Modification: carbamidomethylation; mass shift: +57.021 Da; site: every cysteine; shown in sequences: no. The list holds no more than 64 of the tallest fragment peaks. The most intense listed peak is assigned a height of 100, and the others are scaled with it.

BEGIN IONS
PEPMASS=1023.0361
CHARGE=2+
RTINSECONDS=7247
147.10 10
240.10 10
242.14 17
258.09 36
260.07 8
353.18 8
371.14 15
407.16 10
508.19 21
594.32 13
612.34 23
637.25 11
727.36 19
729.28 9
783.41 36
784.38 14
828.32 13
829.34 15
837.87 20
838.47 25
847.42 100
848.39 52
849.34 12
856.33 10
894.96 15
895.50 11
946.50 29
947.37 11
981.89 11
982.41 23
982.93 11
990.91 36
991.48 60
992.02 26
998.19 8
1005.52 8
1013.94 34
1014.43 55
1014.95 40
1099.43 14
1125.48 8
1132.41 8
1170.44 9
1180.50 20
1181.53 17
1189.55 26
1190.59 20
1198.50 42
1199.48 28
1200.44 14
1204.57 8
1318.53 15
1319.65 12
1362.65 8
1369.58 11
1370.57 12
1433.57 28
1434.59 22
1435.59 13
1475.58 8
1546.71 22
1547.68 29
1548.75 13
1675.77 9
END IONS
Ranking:
#1 EQIKLDEGWVPLETM[Oxidation]IK (prob. 0.99)
Mods: oxidation on M15
Formula: C92H149N21O29S
Cleavages seen: 14 of 16
Protein match: Lupus La protein homolog (Ssb, P32067)
Organism: Mus musculus
Residues the ladder does not order: E1-Q2, P11-L12
Explained peaks: 847.42 is y(7); 1014.43 is parent-H2O++; 848.39 is y(7) 13C; 1198.50 is b(10); 1014.95 is parent-NH3++; 258.09 is b(2); 946.50 is y(8); 1433.57 is y(12); 1199.48 is b(10) 13C; 1189.55 is y(10); 612.34 is b(5); 1546.71 is y(13); 1434.59 is y(12) 13C; 508.19 is y(4); 1180.50 is b(10)-H2O; 837.87 is y(14)++; 1190.59 is y(10) 13C; 727.36 is b(6); 242.14 is y(2)-H2O; 371.14 is b(3); 894.96 is y(15)++; 829.34 is y(7)-H2O; 1318.53 is y(11); 1099.43 is b(9); 828.32 is a(7); 594.32 is b(5)-H2O; 1319.65 is y(11) 13C; 637.25 is y(5); 947.37 is y(8) 13C; 240.10 is b(2)-H2O; 856.33 is b(7); 407.16 is y(3); 147.10 is y(1); 353.18 is b(3)-H2O; 1132.41 is y(9); 260.07 is y(2)

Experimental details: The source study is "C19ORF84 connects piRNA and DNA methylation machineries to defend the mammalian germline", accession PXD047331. organism=Mus musculus. For digestion, trypsin was used. Measured on Orbitrap Fusion Lumos (HCD). Fragments were measured at unit resolution, so match them within 0.5 m/z.